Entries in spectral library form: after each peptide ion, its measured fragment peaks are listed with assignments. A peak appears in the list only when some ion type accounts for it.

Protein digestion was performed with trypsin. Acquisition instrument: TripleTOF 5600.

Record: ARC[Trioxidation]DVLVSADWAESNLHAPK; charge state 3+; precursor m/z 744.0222
159.0928(0.24) (immonium W), 211.1182(0.28) (b2-NH3), 228.1422(0.28) (b2), 244.1668(0.38) (y2), 274.1031(0.11) (SAD internal),
315.1970(0.38) (y3), 379.1413(0.29) (b3), 452.2526(0.29) (y4), 494.1618(0.83) (b4), 565.2380(0.97) (a5),
576.7930(0.19) (y10^2), 593.2305(0.62) (b5), 634.3076(0.13) (y11^2), 679.3915(0.20) (y6), 706.3163(0.60) (b6),
738.3457(0.19) (p-NH3^3), 762.8643(0.45) (y14^2), 766.4182(0.35) (y7), 805.4020(0.32) (b7), 868.9541(0.13) (y16^2),
895.4579(0.44) (y8), 926.4714(0.11) (y17^2), 966.5009(0.35) (y9), 1078.4917(0.13) (b10), 1152.5905(0.16) (y10),
1425.6765(0.67) (y13), 1637.8259(1.00) (y15)
Reliability: highly likely

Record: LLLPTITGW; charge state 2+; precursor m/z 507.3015
205.0948(0.80) (y1), 262.1171(0.73) (y2), 363.1674(0.70) (y3), 538.3574(0.41) (b5), 651.4550(0.43) (b6),
674.3493(1.00) (y6), 809.5062(0.30) (b8)
Reliability: almost certain

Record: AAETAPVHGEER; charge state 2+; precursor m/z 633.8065
304.1611(0.09) (y2), 444.2088(0.24) (b5), 490.2221(0.18) (y4), 726.3521(0.22) (y6), 806.3857(0.09) (y7-NH3),
823.3944(0.68) (y7), 894.4600(0.18) (y8), 995.4860(0.09) (y9), 1195.5767(0.09) (y11), 1266.6106(1.00) (p)
Reliability: almost certain